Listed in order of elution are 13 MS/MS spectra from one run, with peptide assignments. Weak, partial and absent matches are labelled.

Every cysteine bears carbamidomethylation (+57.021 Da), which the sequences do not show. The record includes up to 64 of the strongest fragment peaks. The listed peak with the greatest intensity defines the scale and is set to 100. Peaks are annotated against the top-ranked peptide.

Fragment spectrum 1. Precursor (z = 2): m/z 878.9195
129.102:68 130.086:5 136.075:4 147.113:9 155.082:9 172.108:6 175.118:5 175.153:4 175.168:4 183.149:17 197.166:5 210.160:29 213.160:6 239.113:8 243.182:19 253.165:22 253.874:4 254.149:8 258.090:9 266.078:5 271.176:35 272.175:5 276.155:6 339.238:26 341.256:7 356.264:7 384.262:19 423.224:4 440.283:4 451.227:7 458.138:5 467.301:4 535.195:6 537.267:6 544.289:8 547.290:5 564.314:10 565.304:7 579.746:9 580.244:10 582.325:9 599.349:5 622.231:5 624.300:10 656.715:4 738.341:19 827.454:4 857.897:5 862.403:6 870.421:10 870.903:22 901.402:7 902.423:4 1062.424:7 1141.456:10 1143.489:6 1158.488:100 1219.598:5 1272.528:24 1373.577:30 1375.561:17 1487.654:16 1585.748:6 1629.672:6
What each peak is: y1-H2O (129.102); y1-NH3 (130.086); imm. Y (136.075); y1 (147.113); b1 (172.108); int. VI (213.160); a2 (243.182); b2-H2O (253.165); b2-NH3 (254.149); int. PC (258.090); b2 (271.176); y2 (276.155); a3 (356.264); b3 (384.262); y3 (423.224); b4-H2O (467.301); int. NPCY (535.195); y4 (537.267); y9 2+ (579.746); y9 2+ M+1 (580.244); b5-NH3 (582.325); b5 (599.349); int. PCYNS (622.231); y5 (624.300); y6 (738.341); y7 (901.402); y9-NH3 (1141.456); y9 (1158.488); y10 (1272.528); y11 (1373.577); y13 (1585.748)
Proposed sequence: [Carbamyl]-KVITNPCYNSNFEK
ID confidence: probable
Other candidates: K[Carbamyl]VITNPCYNSNFEK (outside chance)
The fragments leave the site open.

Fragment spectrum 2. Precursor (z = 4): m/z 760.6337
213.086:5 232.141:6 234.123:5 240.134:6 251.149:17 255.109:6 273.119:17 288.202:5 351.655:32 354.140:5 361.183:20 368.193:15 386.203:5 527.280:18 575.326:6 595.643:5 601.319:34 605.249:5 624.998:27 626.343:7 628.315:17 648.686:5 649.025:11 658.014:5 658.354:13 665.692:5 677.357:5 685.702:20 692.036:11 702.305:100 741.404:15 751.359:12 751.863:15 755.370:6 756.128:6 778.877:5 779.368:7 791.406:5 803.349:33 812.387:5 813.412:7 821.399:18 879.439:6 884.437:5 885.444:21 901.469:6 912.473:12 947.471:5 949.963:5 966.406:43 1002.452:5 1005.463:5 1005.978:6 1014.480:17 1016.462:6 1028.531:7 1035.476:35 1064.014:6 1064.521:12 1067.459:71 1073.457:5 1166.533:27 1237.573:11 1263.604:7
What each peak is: none made
Proposed sequence: unknown

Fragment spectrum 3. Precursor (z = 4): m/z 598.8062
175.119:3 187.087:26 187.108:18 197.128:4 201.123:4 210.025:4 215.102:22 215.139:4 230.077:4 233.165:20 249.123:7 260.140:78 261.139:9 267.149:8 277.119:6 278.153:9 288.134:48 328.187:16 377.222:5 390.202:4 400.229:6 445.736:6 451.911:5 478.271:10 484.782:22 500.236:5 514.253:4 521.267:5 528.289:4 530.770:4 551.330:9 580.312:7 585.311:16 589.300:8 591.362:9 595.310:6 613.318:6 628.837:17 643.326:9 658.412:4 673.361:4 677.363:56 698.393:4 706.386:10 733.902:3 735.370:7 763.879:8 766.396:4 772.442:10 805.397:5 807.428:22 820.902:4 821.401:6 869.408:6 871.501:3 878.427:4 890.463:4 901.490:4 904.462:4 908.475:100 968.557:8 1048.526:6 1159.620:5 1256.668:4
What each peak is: a2 (233.165); y4-NH3 2+ (288.134); b3 (390.202); y8 2+ (521.267); y10 2+ (643.326); y12 2+ (735.370); y13 2+ (763.879); y6 (805.397); y14 2+ (820.902); y14 2+ M+1 (821.401); y15-NH3 2+ (869.408); y7 (904.462)
Proposed sequence: FIEFVNNGPSPFHVVNECRK at M+2
ID confidence: favoured
Other candidates: FIEFVNN[Deamidated]GPSPFHVVNECRK at M+1 (outside chance); FIEFVN[Deamidated]NGPSPFHVVNECRK at M+1 (outside chance)
The 1 Da shift has two readings: isotope or deamidation.

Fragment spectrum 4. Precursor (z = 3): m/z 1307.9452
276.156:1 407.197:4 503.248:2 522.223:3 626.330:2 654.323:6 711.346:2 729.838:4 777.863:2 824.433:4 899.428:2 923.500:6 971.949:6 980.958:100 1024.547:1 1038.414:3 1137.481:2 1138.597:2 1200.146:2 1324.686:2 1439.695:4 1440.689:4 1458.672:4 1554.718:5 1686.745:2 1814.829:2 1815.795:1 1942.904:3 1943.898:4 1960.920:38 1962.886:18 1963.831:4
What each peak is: none made
Proposed sequence: unassigned

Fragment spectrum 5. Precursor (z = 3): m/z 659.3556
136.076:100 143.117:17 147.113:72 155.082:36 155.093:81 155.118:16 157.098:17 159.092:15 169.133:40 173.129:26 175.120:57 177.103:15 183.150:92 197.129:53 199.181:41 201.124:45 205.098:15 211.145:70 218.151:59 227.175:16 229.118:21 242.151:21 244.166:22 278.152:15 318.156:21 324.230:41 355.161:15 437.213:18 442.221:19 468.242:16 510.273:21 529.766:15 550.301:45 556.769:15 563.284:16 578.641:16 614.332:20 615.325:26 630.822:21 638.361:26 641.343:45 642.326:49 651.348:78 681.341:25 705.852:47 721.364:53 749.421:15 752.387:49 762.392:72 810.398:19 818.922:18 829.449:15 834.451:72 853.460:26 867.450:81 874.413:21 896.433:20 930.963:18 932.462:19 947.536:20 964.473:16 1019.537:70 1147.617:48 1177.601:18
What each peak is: y1 (147.113); y2-NH3 (201.124); y2 (218.151); b3 (242.151); y15 3+ (578.641); b12-H2O 2+ (638.361); y12 2+ (705.852); y13 2+ (762.392); y15 2+ (867.450)
Proposed sequence: AAVPILVVCNKQDFAMAK at M+1
ID confidence: favoured

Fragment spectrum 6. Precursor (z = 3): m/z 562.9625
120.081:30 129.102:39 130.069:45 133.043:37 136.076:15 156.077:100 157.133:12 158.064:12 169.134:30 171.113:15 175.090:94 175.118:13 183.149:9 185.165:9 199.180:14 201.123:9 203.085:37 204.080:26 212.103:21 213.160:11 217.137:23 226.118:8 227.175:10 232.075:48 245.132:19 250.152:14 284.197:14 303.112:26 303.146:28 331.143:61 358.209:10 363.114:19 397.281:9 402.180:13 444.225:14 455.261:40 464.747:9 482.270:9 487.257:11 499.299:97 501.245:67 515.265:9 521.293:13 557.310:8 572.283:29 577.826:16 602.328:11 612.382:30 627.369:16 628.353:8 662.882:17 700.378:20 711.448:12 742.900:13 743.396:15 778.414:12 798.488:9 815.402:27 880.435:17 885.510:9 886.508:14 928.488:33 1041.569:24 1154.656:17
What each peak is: imm. F (120.081); imm. C(cam) (133.043); y1 (156.077); int. AV (171.113); a2 (175.090); int. VL-CO (185.165); int. LL-CO (199.180); b2 (203.085); int. AC-CO (204.080); int. VL (213.160); int. LL (227.175); int. AC (232.075); int. AVL (284.197); int. ACA (303.112); y2 (303.146); int. CAV (331.143); b3 (363.114); int. AVLL (397.281); int. ACAV (402.180); int. CAVL (444.225); y8 2+ (464.747); y4 (501.245); y9 2+ (521.293); y5 (572.283); y10 2+ (577.826); y11 2+ (627.369); y12 2+ (662.882); y6 (700.378); y13 2+ (742.900); y13 2+ M+1 (743.396); y14 2+ (778.414); y7 (815.402); y8 (928.488); y9 (1041.569); y10 (1154.656)
Proposed sequence: MACAVLLLDKAPTFH
ID confidence: secure

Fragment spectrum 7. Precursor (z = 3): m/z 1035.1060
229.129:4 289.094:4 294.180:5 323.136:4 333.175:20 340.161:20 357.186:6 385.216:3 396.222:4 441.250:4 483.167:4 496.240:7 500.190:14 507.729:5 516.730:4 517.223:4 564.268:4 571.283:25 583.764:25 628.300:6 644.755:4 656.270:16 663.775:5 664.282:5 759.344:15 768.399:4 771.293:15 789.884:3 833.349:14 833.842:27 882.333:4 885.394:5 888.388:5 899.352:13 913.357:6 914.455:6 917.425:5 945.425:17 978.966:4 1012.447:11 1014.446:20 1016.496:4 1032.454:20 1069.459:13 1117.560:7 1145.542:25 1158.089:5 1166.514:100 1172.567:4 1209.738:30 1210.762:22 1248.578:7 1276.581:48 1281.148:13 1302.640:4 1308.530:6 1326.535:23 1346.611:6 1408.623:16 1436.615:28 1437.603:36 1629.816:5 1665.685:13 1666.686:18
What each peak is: int. QC (289.094); y3 (333.175); int. PNQ (340.161); b3 (385.216); int. PGLQ (396.222); y4 (496.240); int. CPNQ (500.190); b9-H2O 2+ (507.729); b9 2+ (516.730); b10-H2O 2+ (564.268); b5 (571.283); y10 2+ (583.764); b6 (628.300); y5 (656.270); y11 2+ (663.775); y11 2+ M+1 (664.282); b7 (759.344); y6 (771.293); y14 2+ (833.349); y7-NH3 (882.333); b15 2+ (888.388); y7 (899.352); y15 2+ (913.357); a8 (917.425); b8 (945.425); y8 (1012.447); b9-H2O (1014.446); b9 (1032.454); y9 (1069.459); b10 (1145.542); y10 (1166.514); a11 (1248.578); b11 (1276.581); y11-H2O (1308.530); y11 (1326.535); a12 (1408.623); b12 (1436.615); y12-NH3 (1437.603); y14 (1665.685); y14 M+1 (1666.686)
Proposed sequence: RVEADGMWSLMCPNQCPGLQDCYGEK at M+2
ID confidence: secure

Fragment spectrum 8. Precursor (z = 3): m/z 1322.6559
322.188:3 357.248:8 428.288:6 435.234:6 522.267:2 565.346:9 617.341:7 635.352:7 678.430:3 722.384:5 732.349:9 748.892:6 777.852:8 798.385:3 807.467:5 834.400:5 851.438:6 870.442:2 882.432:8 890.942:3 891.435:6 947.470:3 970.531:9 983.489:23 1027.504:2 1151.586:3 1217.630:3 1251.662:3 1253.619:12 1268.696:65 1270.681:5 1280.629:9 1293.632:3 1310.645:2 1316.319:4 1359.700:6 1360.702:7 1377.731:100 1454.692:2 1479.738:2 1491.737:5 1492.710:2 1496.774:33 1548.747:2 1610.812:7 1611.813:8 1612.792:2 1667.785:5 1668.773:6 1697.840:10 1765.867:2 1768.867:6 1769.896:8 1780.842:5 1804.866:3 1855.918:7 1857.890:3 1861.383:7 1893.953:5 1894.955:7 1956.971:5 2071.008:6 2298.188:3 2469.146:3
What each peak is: int. LHA (322.188); y3 (357.248); y4 (428.288); b4 (435.234); b5 (522.267); y5 (565.346); b6-H2O (617.341); b6 (635.352); y6 (678.430); b7 (722.384); y13 2+ (748.892); b14 2+ (777.852); y7 (807.467); b15 2+ (834.400); b8-H2O (851.438); b16-NH3 2+ (882.432); b16 2+ (890.942); b17 2+ (947.470); y8 (970.531); b9 (983.489); y19-H2O 2+ (1027.504); b11 (1151.586); y11 (1270.681); b12 (1280.629); prec-H2O 3+ (1316.319); y13-NH3 (1479.738); y27 2+ (1491.737); y13 (1496.774); y28 2+ (1548.747); y14 (1610.812); y14 M+1 (1611.813); b15 (1667.785); y15 (1697.840); y32 2+ (1765.867); y16 (1768.867); b16 (1780.842); b33 2+ (1804.866); y17 (1855.918); b34 2+ (1861.383); b17 (1893.953); b17 M+1 (1894.955); y18 (1956.971); y21 (2298.188); b23 (2469.146)
Proposed sequence: TPVHSLSFNPAENCILLN[Deamidated]TSASNPENSVYELHAIPK at M+1
ID confidence: probable

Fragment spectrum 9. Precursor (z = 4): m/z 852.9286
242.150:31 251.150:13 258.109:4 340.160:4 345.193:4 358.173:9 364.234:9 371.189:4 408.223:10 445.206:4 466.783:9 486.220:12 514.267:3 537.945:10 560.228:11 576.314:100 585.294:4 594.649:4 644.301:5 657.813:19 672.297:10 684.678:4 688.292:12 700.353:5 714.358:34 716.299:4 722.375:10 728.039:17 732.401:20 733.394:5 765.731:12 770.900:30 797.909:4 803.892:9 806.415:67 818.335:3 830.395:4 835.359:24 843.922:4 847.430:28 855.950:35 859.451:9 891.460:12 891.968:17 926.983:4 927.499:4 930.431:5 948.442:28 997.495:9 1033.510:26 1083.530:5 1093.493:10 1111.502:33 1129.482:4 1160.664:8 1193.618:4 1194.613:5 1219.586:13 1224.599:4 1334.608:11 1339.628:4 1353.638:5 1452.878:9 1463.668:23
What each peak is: int. AVA (242.150); int. LH (251.150); y3-H2O (340.160); y3 (358.173); b3 (364.234); y4 (445.206); b13 3+ (514.267); b14 3+ (537.945); y5 (560.228); b16 3+ (594.649); b11 2+ (657.813); y6 (688.292); b12 2+ (714.358); b20 3+ (728.039); b21 3+ (765.731); b13 2+ (770.900); b14-NH3 2+ (797.909); b14 2+ (806.415); y7-NH3 (818.335); y7 (835.359); b15-NH3 2+ (847.430); b15 2+ (855.950); b7 (859.451); b16 2+ (891.460); b16 2+ M+1 (891.968); b17 2+ (926.983); y8-H2O (930.431); y8 (948.442); y9-H2O (1093.493); y9 (1111.502); y10 (1224.599)
Proposed sequence: ILHTAWHPNEDIIAVAATNNLYLFQDSHTT at M+3
ID confidence: probable
Other candidates: ILHTAWHPNEDIIAVAATNN[Deamidated]LYLFQDSHTT at M+2 (outside chance)
The 1 Da shift has two readings: isotope or deamidation.

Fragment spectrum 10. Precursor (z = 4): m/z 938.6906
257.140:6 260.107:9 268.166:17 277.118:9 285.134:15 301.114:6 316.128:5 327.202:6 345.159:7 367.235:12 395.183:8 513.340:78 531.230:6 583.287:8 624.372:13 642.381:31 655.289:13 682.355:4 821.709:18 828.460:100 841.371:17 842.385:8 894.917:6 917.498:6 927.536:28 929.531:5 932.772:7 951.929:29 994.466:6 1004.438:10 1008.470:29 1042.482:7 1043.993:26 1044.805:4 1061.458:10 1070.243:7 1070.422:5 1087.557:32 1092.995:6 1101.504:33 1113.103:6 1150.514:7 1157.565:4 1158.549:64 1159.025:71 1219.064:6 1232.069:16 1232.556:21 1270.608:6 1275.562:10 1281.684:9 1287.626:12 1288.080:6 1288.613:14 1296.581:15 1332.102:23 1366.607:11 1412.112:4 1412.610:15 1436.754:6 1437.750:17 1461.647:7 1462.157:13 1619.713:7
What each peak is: a2 (257.140); int. CV (260.107); int. PAV (268.166); int. FE (277.118); b2 (285.134); int. ADN (301.114); int. WE (316.128); int. PAVV (367.235); b3-H2O (395.183); y5 (513.340); b9 2+ (531.230); y6-H2O (624.372); y6 (642.381); b6 (655.289); b21 3+ (821.709); y7 (828.460); b7 (841.371); y8 (927.536); b16 2+ (951.929); b8 (1004.438); b17 2+ (1008.470); b18 2+ (1043.993); b9 (1061.458); y9 (1087.557); b19-NH3 2+ (1092.995); b19 2+ (1101.504); b21 2+ (1232.069); y11-NH3 (1270.608); b11 (1275.562); y11 (1287.626); b22-NH3 2+ (1288.080); b22 2+ (1296.581); b23 2+ (1332.102); b24 2+ (1412.112); b24 2+ M+1 (1412.610); b25 2+ (1461.647); b25 2+ M+1 (1462.157)
Proposed sequence: HFQGGQWYGVDINREDIADNFEACVWEPAVVK at M+2
ID confidence: probable

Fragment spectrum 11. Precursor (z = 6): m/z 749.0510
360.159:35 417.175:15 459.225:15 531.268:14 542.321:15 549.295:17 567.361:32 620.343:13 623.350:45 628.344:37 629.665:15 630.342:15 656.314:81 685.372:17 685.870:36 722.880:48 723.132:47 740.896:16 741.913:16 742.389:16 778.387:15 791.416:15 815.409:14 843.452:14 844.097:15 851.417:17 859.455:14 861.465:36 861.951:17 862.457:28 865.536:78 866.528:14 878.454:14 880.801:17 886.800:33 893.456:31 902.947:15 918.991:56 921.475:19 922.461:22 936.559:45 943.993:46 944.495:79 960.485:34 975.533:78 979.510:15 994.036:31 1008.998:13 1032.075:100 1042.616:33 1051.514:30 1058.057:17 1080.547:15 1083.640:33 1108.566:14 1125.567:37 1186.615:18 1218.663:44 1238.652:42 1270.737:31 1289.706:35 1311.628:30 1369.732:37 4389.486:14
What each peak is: y5 (623.350); y15 3+ (629.665); y11 2+ (685.372); y11 2+ M+1 (685.870); y12 2+ (741.913); y6-H2O (742.389); b7 (778.387); y14-H2O 2+ (861.465); y14-NH3 2+ (861.951); y14-NH3 2+ M+1 (862.457); y15 2+ (943.993); y15 2+ M+1 (944.495); b9-H2O (960.485); y17 2+ (1058.057); b10 (1125.567); b11 (1238.652); y11 (1369.732)
Proposed sequence: LPEHFGPLSFIFTGSGNVSQGAQEVFQELPHLYVHPHELK at M+3
ID confidence: uncertain

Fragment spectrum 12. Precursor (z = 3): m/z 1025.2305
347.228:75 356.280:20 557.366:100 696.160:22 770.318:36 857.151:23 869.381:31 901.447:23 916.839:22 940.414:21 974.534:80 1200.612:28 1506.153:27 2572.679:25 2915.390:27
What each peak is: y3 (347.228); y5 (557.366); b8 (901.447); y9 (974.534); b10 (1200.612)
Proposed sequence: IALCESQVWLPVASLFGLLGCSIPISLK at M+2
ID confidence: uncertain

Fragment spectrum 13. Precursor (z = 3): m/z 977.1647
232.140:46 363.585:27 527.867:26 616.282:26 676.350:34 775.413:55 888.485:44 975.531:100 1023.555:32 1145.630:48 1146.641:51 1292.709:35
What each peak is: y2 (232.140); y6 (676.350); y7 (775.413); y8 (888.485); y9 (975.531); y11 (1145.630); y11 M+1 (1146.641); y12 (1292.709)
Proposed sequence: LQGNQYTIQSDIWSFGLSLVEMAIGR at M+3
ID confidence: favoured
Other candidates: LQGN[Deamidated]QYTIQSDIWSFGLSLVEMAIGR at M+2 (outside chance)
The 1 Da shift has two readings: isotope or deamidation.

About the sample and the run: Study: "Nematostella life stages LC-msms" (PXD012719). In terms of species, the sample is from Nematostella vectensis. Digestion: trypsin. The peptide ions were fragmented by HCD; the mass spectrometer was Q Exactive.